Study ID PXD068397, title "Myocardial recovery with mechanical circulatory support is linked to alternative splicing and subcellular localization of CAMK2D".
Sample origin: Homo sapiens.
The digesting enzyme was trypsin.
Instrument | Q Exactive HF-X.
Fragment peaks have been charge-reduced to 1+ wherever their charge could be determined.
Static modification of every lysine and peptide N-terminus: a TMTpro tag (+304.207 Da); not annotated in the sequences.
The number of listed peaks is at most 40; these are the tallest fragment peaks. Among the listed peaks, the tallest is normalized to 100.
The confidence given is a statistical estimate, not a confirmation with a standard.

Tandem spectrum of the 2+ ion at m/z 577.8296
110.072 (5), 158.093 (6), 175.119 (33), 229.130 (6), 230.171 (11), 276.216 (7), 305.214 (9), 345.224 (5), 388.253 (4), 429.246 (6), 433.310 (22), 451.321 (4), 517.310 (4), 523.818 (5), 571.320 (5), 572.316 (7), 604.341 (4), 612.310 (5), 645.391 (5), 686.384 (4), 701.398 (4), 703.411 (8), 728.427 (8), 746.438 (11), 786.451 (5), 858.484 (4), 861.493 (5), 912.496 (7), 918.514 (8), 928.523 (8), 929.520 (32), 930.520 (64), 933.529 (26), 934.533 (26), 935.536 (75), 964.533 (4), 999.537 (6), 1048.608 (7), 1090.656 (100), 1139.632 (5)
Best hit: M[+15.9949]VSATVAR, probability 90%
Modified residues: oxidation on M1
Precursor error: -0.3 ppm
Intensity explained: 18%
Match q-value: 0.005
Protein: Titin (TTN, Q8WZ42)
Location: 25381-25388
Taxon: Homo sapiens
Residues the ladder does not order: A4-T5, V6-A7
Peak annotations:
110.072 5 unassigned
158.093 6 y_1-NH3+
175.119 33 y_1+
229.130 6 y_2-NH3+
230.171 11 unassigned
276.216 7 unassigned
305.214 9 tag ion
345.224 5 y_3+
388.253 4 unassigned
429.246 6 y_4-NH3+
433.310 22 unassigned
451.321 4 unassigned
517.310 4 y_5+
523.818 5 unassigned
571.320 5 unassigned
572.316 7 unassigned
604.341 4 y_6+
612.310 5 unassigned
645.391 5 b_4-CH4SO+
686.384 4 y_7-NH3+
701.398 4 unassigned
703.411 8 y_7+
728.427 8 unassigned
746.438 11 b_5-CH4SO+
786.451 5 unassigned
858.484 4 unassigned
861.493 5 unassigned
912.496 7 unassigned
918.514 8 unassigned
928.523 8 unassigned
929.520 32 unassigned
930.520 64 unassigned
933.529 26 unassigned
934.533 26 unassigned
935.536 75 unassigned
964.533 4 unassigned
999.537 6 unassigned
1048.608 7 unassigned
1090.656 100 unassigned
1139.632 5 unassigned